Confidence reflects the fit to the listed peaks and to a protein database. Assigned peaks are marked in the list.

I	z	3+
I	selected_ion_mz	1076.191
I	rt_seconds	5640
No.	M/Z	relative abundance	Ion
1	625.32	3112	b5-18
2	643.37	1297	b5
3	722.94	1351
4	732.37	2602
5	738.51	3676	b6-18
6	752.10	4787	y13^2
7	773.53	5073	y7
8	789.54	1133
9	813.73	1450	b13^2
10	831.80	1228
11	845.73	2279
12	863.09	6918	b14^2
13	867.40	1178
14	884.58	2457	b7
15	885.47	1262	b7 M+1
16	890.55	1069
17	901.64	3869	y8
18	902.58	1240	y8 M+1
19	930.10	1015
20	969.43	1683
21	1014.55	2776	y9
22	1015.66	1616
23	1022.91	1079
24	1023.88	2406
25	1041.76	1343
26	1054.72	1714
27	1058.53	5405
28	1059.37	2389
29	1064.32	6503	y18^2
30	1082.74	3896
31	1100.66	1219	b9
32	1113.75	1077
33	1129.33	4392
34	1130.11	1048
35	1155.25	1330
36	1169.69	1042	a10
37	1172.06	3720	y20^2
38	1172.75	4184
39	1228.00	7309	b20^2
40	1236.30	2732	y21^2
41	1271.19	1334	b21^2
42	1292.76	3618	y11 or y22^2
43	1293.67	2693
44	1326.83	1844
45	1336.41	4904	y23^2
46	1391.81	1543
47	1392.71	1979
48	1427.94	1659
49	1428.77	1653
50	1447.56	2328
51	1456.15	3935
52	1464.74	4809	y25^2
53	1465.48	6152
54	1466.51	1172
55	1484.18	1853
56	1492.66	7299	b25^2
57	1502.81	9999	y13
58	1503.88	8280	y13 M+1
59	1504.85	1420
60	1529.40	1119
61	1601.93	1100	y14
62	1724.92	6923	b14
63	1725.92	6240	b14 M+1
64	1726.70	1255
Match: [Carbamidomethyl]-LQEQSLQSEPHQYVPLYDIQSQADQPK, uncertain

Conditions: Taxonomy: Bacillus subtilis subsp. subtilis str. 168. enzyme=trypsin. The data were collected using CID fragmentation. Fragment m/z values are accurate only to about 0.5.